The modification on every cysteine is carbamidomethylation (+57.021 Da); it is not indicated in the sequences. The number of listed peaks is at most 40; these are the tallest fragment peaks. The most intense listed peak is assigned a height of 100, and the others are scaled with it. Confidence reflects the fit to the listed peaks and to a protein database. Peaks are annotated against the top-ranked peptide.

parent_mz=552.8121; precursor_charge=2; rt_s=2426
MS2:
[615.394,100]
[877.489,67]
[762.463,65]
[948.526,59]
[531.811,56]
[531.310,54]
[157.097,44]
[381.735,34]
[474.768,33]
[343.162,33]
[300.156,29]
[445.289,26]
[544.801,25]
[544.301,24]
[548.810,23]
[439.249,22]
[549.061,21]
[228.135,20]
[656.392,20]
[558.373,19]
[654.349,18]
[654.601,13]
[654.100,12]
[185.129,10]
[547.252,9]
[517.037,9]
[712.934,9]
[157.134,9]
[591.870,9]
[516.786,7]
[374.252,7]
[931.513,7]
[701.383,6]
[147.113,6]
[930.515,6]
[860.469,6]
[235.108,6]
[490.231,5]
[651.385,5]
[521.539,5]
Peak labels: y1 at 147.11 | y3 at 374.25 | y4 at 445.29 | y5 at 558.37 | y6 at 615.39 | y7 at 762.46 | y7^2+ at 381.74 | y8 at 877.49 | y8^2+ at 439.25 | y9 at 948.53 | y9^2+ at 474.77 | b1 at 157.10 | b2 at 228.14 | b3 at 343.16 | b4 at 490.23 | b5 at 547.25 | y8-NH3 at 860.47 | y9-H2O at 930.52 | precursor-NH3^2+ at 544.30 | internal LA-CO at 157.13 | internal LA at 185.13 | precursor-NH3^2+ iso1 at 544.80 | y9-H2O iso1 at 931.51
Leading candidate: (+43.01)-LADFGLARAK (confidence 0.85)
Molecular formula: C49H81N15O14
Explained intensity: 68%
Backbone bonds with an ion: 8 of 9
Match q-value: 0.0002
Precursor neutral mass: 1103.610 Da
Residues whose order the peaks leave open: R8-A9

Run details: Species listed for the study: Homo sapiens and Mus musculus. The sample: genotype: JMJD5 wild type. Protein digestion was performed with trypsin. For these measurements the instrument was Orbitrap Fusion Lumos and fragmentation was done by HCD.